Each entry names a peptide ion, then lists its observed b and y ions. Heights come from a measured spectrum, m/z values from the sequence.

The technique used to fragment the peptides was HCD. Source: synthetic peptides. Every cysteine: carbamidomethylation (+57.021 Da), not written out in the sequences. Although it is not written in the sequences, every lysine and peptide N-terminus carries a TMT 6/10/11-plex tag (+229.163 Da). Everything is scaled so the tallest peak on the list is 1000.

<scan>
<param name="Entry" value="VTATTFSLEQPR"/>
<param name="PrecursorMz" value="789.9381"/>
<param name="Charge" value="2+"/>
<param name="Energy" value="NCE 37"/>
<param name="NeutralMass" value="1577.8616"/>
<Mz>175.119 272.172 329.239 365.198 400.230 430.286 501.323 529.273 602.371 642.357 703.419 729.389 850.487 876.457 937.519 977.505 1050.603 1078.553 1149.590 1179.646 1250.638 1307.704</Mz>
<i>210 480 900 130 570 460 350 90 320 80 360 170 270 200 440 210 120 300 340 340 1000 110</i>
<ion>"y1" "y2" "b1" "y6^2+" "y3" "b2" "b3" "y4" "b4" "y5" "b5" "y6" "b6" "y7" "b7" "y8" "b8" "y9" "y10" "b9" "y11" "b10"</ion>
</scan>

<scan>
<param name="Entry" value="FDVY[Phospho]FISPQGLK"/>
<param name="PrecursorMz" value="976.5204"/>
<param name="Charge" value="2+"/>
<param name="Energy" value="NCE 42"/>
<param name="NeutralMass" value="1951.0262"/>
<Mz>376.276 377.239 489.360 492.266 546.381 591.334 674.440 771.493 834.364 858.525 971.609 981.432 1094.516 1118.677 1181.548</Mz>
<i>480 210 120 1000 290 290 50 370 220 200 40 190 50 40 20</i>
<ion>"y1" "b1" "y2" "b2" "y3" "b3" "y4" "y5" "b4" "y6" "y7" "b5" "b6" "y8" "b7"</ion>
</scan>

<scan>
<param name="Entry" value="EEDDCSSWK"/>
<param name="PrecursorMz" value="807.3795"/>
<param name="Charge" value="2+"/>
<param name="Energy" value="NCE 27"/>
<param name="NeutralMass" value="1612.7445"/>
<Mz>359.213 376.276 488.255 562.355 603.282 649.387 718.309 736.419 878.340 896.450 965.372 1011.477 1052.404 1126.504 1238.483</Mz>
<i>310 570 310 210 900 140 1000 140 130 670 90 550 100 140 80</i>
<ion>"b1" "y1" "b2" "y2" "b3" "y3" "b4" "y4" "b5" "y5" "b6" "y6" "b7" "y7" "b8"</ion>
</scan>

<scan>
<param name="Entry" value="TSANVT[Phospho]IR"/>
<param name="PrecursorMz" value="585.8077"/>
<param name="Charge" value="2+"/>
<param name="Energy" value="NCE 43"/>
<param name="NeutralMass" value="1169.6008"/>
<Mz>175.119 288.203 331.218 418.250 489.287 603.330 702.398</Mz>
<i>1000 420 270 210 330 770 180</i>
<ion>"y1" "y2" "b1" "b2" "b3" "b4" "b5"</ion>
</scan>

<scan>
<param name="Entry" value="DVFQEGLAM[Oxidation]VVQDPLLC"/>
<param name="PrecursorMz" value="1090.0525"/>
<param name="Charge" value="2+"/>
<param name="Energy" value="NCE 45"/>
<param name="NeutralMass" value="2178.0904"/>
<Mz>179.048 292.133 345.197 405.217 444.266 502.269 591.334 719.393 848.435 905.457 1018.541 1089.578 1236.613</Mz>
<i>680 390 640 10 560 90 520 460 320 1000 360 310 50</i>
<ion>"y1" "y2" "b1" "y3" "b2" "y4" "b3" "b4" "b5" "b6" "b7" "b8" "b9"</ion>
</scan>